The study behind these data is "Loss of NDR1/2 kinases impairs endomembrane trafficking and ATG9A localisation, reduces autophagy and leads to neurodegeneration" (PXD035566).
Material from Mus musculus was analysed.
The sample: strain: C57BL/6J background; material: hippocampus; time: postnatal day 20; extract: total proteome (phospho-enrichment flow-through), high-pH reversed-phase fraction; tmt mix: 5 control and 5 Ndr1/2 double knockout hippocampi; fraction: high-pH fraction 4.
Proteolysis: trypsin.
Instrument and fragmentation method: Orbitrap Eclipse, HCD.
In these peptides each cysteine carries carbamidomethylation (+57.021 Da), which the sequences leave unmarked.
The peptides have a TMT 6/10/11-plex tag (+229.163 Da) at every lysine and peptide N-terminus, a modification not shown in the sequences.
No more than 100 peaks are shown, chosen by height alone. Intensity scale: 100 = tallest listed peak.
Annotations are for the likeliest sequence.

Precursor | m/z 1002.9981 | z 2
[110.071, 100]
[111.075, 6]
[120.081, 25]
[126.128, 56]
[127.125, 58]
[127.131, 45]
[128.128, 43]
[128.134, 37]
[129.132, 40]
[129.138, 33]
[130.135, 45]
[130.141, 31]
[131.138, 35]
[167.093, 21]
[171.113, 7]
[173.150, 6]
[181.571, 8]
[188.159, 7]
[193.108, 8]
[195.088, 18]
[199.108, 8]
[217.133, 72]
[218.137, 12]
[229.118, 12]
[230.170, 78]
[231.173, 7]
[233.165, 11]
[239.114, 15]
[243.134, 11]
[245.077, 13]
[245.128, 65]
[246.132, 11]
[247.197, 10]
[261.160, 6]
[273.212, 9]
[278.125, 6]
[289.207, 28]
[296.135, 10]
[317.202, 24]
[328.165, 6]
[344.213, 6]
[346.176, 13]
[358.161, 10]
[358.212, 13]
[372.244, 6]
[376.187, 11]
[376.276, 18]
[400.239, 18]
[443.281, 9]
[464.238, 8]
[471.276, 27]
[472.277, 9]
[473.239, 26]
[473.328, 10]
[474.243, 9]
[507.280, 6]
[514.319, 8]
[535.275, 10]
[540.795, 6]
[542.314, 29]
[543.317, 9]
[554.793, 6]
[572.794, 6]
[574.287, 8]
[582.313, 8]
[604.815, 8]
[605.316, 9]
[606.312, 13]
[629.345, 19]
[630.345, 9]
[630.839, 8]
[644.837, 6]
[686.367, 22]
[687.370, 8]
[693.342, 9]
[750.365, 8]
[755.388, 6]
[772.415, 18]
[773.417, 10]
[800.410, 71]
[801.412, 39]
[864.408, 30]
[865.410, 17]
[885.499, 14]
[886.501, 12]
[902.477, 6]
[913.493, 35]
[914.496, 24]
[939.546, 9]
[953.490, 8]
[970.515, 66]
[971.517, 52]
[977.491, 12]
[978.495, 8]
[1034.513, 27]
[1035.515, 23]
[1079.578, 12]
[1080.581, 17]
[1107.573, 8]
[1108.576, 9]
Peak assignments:
317.202	b1 +S
464.238	b2 +M[Oxidation]
535.275	b3 +A
606.312	b4 +A
693.342	b5 +S
750.365	b6 +G
864.408	b7 +N
977.491	b8 +L
1034.513	b9 +G
243.134	y2-H2O
358.161	y3-H2O
400.239	b2-CH4SO
471.276	b3-CH4SO
542.314	b4-CH4SO
629.345	b5-CH4SO
686.367	b6-CH4SO
800.410	b7-CH4SO
913.493	b8-CH4SO
970.515	b9-CH4SO
1107.573	b10-CH4SO
289.207	a1
507.280	a3
278.125	int. GHT-H2O
296.135	int. GHT
328.165	int. TPF-H2O
346.176	int. TPF
358.212	int. PFL
376.187	int. FLD
473.239	int. PFLD
110.071	imm H
120.081	imm F
230.170	intact tag
126.128	tag reporter
127.125	tag reporter
127.131	tag reporter
128.128	tag reporter
128.134	tag reporter
129.132	tag reporter
129.138	tag reporter
130.135	tag reporter
130.141	tag reporter
131.138	tag reporter
111.075	imm H iso1
231.173	intact tag iso1
472.277	b3-CH4SO iso1
474.243	int. PFLD iso1
543.317	b4-CH4SO iso1
630.345	b5-CH4SO iso1
687.370	b6-CH4SO iso1
801.412	b7-CH4SO iso1
865.410	b7 iso1
914.496	b8-CH4SO iso1
971.517	b9-CH4SO iso1
978.495	b8 iso1
1035.515	b9 iso1
1108.576	b10-CH4SO iso1
Candidates: {"SM[Oxidation]AASGNLGHTPFLDEL": "99%"}
Monoisotopic mass: 2003.9825 Da
Precursor error: -0.4 ppm
Share of listed intensity explained: 72%
From protein: Cytochrome b-c1 complex subunit 2, mitochondrial (Uqcrc2, Q9DB77)
Protein positions: 437-453
Species: Mus musculus
Precursor neutral mass: 2003.982 Da
Stretches of unproven order: H10-L17